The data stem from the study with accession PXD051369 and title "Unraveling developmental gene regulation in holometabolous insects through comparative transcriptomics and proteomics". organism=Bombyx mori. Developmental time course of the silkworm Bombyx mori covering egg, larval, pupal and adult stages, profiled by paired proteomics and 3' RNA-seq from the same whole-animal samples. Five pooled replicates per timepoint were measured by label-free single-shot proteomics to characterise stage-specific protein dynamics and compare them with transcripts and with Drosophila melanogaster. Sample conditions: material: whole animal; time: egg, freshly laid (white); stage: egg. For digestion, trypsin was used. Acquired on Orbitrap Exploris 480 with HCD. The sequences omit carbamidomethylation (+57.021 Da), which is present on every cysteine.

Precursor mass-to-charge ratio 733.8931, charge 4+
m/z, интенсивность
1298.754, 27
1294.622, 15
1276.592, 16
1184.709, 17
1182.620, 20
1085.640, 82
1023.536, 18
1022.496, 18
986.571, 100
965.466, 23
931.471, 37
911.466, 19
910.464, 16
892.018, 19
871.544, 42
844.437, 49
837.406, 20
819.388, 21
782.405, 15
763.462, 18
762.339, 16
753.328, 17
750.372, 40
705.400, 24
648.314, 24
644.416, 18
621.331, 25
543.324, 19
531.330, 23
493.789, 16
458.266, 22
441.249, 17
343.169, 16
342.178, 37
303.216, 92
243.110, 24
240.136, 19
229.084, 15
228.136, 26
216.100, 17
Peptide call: KSLEYESQGQGSIVQNVVN[Deamidated]NLIIDKR (95%)
PTMs: deamidation on N19
Elemental formula: C126H210N36O44
Monoisotopic mass: 2931.5302 Da
Precursor error: +4.5 ppm
Intensity explained: 71%
Bonds covered: 15 of 25
Fragment assignments:
- int. SQ, 216.100
- int. VQ, 228.136
- int. QN, 243.110
- y2, 303.216
- int. VQN, 342.178
- int. VQNV, 441.249
- b4, 458.266
- y8 2+, 493.789
- y4, 531.330
- y9 2+, 543.324
- b5, 621.331
- y5, 644.416
- y12-NH3 2+, 705.400
- b6, 750.372
- b7-H2O, 819.388
- b7, 837.406
- y7, 871.544
- y16 2+, 892.018
- b8, 965.466
- y8, 986.571
- b9, 1022.496
- y9, 1085.640
- y10, 1184.709
- b12-H2O, 1276.592
- y11, 1298.754